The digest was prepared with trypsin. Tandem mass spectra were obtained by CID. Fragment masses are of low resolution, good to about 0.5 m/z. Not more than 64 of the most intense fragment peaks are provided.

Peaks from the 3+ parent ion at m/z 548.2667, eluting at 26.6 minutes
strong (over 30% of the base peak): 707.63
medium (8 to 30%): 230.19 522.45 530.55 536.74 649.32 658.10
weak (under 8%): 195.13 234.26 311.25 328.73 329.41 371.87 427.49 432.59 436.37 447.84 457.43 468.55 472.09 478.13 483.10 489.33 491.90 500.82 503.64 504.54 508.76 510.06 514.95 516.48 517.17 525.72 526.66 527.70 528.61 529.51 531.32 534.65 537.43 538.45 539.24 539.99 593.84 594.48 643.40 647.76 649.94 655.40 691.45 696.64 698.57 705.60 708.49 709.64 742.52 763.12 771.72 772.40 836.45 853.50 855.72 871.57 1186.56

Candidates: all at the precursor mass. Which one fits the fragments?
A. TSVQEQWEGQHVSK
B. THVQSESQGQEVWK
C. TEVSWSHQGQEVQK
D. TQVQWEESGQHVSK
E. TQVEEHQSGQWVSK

TQVQWEESGQHVSK, option D.

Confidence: confident, 99%
Assigned peaks:
707.63	y12++
658.10	y11++
230.19	b2+
371.87	y7++
593.84	y10++
742.52	y7+
698.57	y12-H2O++
427.49	y8-H2O++
655.40	y6+
771.72	y13++
436.37	y8++
491.90	y9-H2O++